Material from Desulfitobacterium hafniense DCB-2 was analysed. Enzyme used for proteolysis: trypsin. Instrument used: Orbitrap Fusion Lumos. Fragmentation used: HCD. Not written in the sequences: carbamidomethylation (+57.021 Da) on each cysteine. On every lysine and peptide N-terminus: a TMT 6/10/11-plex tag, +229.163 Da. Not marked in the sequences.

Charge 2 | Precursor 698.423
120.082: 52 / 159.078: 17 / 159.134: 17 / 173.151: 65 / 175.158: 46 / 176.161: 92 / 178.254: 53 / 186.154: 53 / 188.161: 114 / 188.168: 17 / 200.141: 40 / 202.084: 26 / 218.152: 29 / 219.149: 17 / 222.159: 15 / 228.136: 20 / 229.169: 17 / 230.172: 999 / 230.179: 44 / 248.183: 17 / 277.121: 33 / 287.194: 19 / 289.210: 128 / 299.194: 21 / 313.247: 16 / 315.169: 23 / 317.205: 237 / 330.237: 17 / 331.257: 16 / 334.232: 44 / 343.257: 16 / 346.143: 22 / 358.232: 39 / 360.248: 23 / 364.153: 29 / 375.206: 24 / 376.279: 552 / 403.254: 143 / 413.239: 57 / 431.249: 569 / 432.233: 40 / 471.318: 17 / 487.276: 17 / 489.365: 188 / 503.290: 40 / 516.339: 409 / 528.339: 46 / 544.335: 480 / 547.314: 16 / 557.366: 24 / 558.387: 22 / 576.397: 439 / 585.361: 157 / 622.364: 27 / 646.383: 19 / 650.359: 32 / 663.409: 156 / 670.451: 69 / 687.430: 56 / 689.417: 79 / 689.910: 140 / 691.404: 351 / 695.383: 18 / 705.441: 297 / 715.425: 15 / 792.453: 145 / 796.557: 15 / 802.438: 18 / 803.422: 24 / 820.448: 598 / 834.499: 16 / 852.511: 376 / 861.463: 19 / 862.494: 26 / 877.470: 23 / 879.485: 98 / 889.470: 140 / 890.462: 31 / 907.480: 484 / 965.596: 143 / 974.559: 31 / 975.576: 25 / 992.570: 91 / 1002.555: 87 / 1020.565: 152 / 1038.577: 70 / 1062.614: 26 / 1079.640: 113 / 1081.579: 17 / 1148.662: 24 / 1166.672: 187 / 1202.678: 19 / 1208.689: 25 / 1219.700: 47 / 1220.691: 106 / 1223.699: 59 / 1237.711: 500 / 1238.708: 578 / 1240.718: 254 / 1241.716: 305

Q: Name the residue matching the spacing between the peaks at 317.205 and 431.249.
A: Delta = 114.044; match: asparagine (N) (residue mass 114.043).

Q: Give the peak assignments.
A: 120.082 is immonium F, 200.141 is int. NL-CO, 228.136 is int. NL, 230.172 is whole tag, 277.121 is int. FE, 289.210 is a1, 317.205 is b1, 346.143 is int. FES-H2O, 364.153 is int. FES, 375.206 is int. NLF, 376.279 is y1, 403.254 is a2, 413.239 is b2-H2O, 431.249 is b2, 489.365 is y2, 516.339 is a3, 544.335 is b3, 558.387 is y3-H2O, 576.397 is y3, 663.409 is a4, 687.430 is y4-H2O, 689.417 is p-H2O++, 689.910 is p-NH3++, 691.404 is b4, 705.441 is y4, 792.453 is a5, 802.438 is b5-H2O, 803.422 is b5-NH3, 820.448 is b5, 834.499 is y5-H2O, 852.511 is y5, 879.485 is a6, 889.470 is b6-H2O, 890.462 is b6-NH3, 907.480 is b6, 965.596 is y6, 992.570 is a7, 1002.555 is b7-H2O, 1020.565 is b7, 1062.614 is y7-NH3, 1079.640 is y7

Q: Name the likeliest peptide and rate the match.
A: SNLFESIK (prob. 0.99)

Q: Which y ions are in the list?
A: y1, y2, y3, y4, y5, y6 and y7.

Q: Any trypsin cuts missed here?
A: None.

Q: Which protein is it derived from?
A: ATPase AAA-type core domain-containing protein (Dhaf_4680, B8FXS6), residues 72 to 79.